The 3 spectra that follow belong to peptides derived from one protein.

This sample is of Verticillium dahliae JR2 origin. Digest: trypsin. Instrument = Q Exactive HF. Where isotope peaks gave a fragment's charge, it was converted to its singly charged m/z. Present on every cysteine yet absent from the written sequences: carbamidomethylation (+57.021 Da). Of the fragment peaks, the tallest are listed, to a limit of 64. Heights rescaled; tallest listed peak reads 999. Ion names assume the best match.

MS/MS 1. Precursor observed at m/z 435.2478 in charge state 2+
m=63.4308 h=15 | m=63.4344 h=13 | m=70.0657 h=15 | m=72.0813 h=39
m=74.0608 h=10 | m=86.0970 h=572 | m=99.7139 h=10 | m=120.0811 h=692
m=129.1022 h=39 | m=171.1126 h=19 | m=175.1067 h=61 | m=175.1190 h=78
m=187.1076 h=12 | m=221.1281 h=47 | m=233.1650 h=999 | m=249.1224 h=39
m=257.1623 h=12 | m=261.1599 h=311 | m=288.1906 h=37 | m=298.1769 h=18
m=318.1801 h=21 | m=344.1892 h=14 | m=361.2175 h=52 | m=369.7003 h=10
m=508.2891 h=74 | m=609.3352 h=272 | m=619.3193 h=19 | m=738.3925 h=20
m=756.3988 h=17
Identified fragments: a2 at 233.1650; F immonium at 120.0811; L/I immonium at 86.0970; b2 at 261.1599; y5 at 609.3352; y1 at 175.1190; y4 at 508.2891; y3 at 361.2175; int FT-CO at 221.1281; V immonium at 72.0813; int FT at 249.1224; y6-H2O at 738.3925; y6 at 756.3988; y3-NH3 at 344.1892; y2-NH3 at 257.1623; int SV at 187.1076; T immonium at 74.0608; y6-H2O++ at 369.7003
Peptide: LFTFSVR
Match confidence: very strong, 99%

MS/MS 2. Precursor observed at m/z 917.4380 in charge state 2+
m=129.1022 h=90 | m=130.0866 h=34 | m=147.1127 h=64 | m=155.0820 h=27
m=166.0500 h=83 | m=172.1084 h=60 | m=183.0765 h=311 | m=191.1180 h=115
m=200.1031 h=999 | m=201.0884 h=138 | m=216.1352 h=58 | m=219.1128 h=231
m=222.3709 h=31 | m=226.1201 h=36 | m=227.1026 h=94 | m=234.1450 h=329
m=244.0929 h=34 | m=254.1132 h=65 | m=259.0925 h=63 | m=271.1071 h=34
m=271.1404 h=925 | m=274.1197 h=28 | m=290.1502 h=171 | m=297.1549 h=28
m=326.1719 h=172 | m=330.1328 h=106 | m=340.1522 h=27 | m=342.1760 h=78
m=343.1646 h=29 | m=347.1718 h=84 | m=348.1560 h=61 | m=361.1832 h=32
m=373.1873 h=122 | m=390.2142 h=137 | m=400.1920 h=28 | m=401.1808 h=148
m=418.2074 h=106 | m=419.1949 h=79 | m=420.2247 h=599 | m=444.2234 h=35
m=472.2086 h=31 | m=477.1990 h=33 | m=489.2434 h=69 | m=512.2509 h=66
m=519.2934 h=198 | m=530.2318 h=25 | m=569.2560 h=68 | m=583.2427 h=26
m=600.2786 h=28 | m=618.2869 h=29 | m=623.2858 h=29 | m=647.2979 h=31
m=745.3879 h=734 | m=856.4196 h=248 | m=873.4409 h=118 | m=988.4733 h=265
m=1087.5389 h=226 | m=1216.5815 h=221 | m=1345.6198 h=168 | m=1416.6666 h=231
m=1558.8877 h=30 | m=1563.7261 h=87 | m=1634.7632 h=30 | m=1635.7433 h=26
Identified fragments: b2 at 200.1031; b3 at 271.1404; y6 at 745.3879; y3 at 420.2247; y2 at 234.1450; b2-NH3 at 183.0765; y8 at 988.4733; y7-NH3 at 856.4196; y12 at 1416.6666; int AF at 219.1128; y9 at 1087.5389; y10 at 1216.5815; y4 at 519.2934; int PEV at 326.1719; int AFA at 290.1502; y11 at 1345.6198; b4-NH3 at 401.1808; int AE at 201.0884; a4 at 390.2142; int VWS at 373.1873; y7 at 873.4409; int AF-CO at 191.1180; b4 at 418.2074; int PE at 227.1026; y1-H2O at 129.1022; y13 at 1563.7261; int QAF at 347.1718; int AFAE at 419.1949; b5 at 489.2434; int PEVW at 512.2509; b3-NH3 at 254.1132; y1 at 147.1127; int EE at 259.0925; int FAE at 348.1560; a2 at 172.1084; y2-H2O at 216.1352; int QP at 226.1201; y1-NH3 at 130.0866; int DQ at 244.0929; int FAEE at 477.1990; y14 at 1634.7632; b6 at 618.2869; b6-H2O at 600.2786; int WS at 274.1197; b4-H2O at 400.1920
Peptide: AQAFAEEVDQPEVWSK
Match confidence: very strong, 99%

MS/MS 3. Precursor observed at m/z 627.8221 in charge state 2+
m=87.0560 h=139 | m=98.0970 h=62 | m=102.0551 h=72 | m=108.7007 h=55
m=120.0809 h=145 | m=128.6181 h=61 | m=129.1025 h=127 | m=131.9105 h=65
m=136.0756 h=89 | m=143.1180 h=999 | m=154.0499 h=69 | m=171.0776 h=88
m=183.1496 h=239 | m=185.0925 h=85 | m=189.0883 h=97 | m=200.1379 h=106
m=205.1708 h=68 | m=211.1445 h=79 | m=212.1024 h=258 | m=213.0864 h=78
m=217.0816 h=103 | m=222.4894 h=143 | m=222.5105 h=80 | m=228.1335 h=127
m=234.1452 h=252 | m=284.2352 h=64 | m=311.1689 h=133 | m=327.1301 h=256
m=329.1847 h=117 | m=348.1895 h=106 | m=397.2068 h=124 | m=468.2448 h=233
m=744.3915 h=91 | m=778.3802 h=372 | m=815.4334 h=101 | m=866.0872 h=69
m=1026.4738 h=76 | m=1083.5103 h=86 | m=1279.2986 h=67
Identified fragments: b3 at 327.1301; y2 at 234.1452; y4 at 468.2448; N immonium at 87.0560; y1-H2O at 129.1025; y3 at 397.2068; int LAY at 348.1895; y7 at 815.4334; y6 at 744.3915; Y immonium at 136.0756; a2 at 185.0925; b2 at 213.0864
Peptide: DPNLAYIAYSK
Match confidence: very strong, 99%

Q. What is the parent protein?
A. Clathrin heavy chain (BJF96_g10103, A0A2J8E1J3).